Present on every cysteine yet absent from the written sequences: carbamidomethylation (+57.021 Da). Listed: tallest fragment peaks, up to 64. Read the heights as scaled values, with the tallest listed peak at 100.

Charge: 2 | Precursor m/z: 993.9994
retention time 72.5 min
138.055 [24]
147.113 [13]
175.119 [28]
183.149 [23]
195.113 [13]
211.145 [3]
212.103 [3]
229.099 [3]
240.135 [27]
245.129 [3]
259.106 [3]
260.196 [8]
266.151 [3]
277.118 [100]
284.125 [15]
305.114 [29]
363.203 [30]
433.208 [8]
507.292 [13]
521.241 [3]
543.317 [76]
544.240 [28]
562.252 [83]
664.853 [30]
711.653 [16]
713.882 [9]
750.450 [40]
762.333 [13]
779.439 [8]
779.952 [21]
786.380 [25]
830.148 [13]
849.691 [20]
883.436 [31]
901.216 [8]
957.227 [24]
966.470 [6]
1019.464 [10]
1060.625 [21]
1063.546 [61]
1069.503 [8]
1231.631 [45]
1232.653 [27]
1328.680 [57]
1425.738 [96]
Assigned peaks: 147.113 (y1), 195.113 (PP internal), 245.129 (PF internal), 260.196 (y2), 266.151 (PPA internal), 277.118 (a2), 284.125 (EPG internal), 305.114 (b2), 363.203 (PPPA internal), 433.208 (b3), 521.241 (PFFE internal), 543.317 (y5), 544.240 (b4-H2O), 562.252 (b4), 664.853 (y12++), 1063.546 (y9), 1231.631 (y11), 1328.680 (y12), 1425.738 (y13)
Plausible peptides:
1) (+26.02)-DYKEPPPAPFFEPGELK (confidence 85%)
Monoisotopic mass: 1985.9775 Da | Mass error: +3.4 ppm | Backbone bonds with an ion: 9 of 16 | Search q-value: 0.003 | Protein match: Probable aquaporin PIP1-5 (PIP1-5, Q8LAA6) | Species: Arabidopsis thaliana | Order not shown by the fragments: D1-Y2, P7-A8, P9-E12, P13-E15

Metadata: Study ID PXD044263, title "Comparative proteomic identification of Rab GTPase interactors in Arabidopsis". The sample material stems from Arabidopsis thaliana. Sample conditions: strain: Col-0; material: roots; treatment: naphthyl acetic acid; dose: 5 µM; time: 3 days after treatment (17 days growth); medium: 0.3x Murashige and Skoog, 1% sucrose, liquid; extract: anti-GFP co-immunoprecipitation of crosslinked microsomes. Cleaved with trypsin. MS used: Q Exactive.